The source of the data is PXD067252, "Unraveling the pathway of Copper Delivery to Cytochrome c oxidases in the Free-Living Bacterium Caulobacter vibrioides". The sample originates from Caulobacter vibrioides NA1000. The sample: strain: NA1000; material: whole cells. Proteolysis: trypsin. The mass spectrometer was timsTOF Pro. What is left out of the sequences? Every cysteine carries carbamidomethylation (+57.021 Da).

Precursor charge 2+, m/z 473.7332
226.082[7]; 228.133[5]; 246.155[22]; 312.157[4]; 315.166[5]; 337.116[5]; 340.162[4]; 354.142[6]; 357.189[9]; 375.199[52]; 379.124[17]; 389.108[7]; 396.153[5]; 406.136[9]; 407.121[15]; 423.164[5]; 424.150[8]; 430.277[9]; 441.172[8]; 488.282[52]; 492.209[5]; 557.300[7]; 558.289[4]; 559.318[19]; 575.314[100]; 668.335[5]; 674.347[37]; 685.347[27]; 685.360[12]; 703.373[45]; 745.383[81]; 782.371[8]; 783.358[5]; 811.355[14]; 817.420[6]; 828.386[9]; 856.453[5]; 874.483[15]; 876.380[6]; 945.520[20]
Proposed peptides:
1. ENQSLEAR (high)
Mods: none
Molecular formula: C37H63N13O16
Monoisotopic mass: 945.4516 Da
Share of listed intensity explained: 48%
Backbone bonds with an ion: 6 of 7
Protein match: diguanylate cyclase (dgcB, A0A0H3CAN8)
Taxon: Caulobacter vibrioides
Measured neutral mass: 945.452 Da
Stretches of unproven order: A7-R8
Peak annotations:
mz,ion
226.082,b2-H2O
246.155,y2
354.142,b3-H2O
357.189,y3-H2O
375.199,y3
441.172,b4-H2O
488.282,y4
557.300,y5-H2O
558.289,y5-NH3
575.314,y5
685.360,y6-H2O
703.373,y6
817.420,y7
Looks chimeric with: AKADELAAR, 2+, precursor 472.76. Ions: y4 430.277, y5 559.318, y6 674.347, y7 745.383